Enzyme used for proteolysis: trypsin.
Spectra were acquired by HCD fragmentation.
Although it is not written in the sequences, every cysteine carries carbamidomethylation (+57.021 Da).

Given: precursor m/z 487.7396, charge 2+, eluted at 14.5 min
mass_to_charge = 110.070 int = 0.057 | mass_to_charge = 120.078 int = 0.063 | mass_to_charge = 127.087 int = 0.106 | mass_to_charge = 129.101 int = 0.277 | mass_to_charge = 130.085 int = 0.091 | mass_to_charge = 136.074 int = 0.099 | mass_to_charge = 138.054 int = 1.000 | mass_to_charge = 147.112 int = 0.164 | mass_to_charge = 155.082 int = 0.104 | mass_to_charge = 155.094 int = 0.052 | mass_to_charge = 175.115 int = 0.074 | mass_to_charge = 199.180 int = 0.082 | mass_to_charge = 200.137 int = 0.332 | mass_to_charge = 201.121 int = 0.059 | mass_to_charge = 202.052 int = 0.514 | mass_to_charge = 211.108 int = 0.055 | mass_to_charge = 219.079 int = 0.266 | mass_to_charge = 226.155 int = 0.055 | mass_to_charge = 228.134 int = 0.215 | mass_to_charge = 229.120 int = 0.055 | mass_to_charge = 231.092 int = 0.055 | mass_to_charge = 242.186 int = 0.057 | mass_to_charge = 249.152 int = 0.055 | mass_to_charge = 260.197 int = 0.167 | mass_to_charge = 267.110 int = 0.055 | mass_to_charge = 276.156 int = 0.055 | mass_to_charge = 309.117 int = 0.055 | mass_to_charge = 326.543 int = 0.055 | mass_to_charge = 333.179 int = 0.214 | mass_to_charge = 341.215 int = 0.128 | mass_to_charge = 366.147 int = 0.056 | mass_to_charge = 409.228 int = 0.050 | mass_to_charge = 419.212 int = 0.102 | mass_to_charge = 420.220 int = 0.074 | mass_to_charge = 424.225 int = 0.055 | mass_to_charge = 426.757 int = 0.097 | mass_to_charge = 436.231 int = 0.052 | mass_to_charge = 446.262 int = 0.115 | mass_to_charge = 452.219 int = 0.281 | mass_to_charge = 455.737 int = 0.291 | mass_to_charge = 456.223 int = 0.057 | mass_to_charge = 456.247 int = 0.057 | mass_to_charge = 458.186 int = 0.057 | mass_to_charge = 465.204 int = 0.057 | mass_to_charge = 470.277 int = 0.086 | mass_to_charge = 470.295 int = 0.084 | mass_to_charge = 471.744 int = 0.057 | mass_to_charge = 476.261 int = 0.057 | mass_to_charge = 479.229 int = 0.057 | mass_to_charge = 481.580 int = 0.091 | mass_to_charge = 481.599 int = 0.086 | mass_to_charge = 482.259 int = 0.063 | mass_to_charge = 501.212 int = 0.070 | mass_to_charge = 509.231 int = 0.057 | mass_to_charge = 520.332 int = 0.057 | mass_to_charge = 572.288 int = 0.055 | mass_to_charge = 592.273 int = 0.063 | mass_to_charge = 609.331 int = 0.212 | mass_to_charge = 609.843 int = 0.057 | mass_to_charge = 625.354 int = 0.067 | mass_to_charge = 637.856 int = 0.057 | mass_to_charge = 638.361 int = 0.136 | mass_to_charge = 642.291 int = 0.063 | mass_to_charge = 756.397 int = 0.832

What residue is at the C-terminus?
Lysine, symbol K.

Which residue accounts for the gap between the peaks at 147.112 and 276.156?
The gap comes to 129.044. The residue that fits is glutamate (E), residue mass 129.043.

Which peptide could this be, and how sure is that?
  AM(+15.99)FYIGEK [near certain, 99%]

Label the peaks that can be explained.
147.112 → y1 +K
276.156 → y2 +E
333.179 → y3 +G
446.262 → y4 +I
609.331 → y5 +Y
756.397 → y6 +F
452.219 → y7^2 +M(+15.99)
219.079 → b2 +AM(+15.99)
366.147 → b3 +F
642.291 → b5 +YI
129.101 → y1-18
130.085 → y1-17
420.220 → y7-64^2
155.082 → b2-64
455.737 → p-64^2
479.229 → p-17^2
424.225 → internal-FYI
120.078 → imm F
136.074 → imm Y

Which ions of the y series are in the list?
y1, y2, y3, y4, y5, y6 and y7.

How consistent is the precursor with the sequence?
A theoretical m/z of 487.7362 puts the error at +6.9 ppm.

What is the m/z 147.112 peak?
The peak at m/z 147.112 comes from y1, that is, the last residue (K), charge 1+.

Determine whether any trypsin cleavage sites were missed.
Missed sites: 0.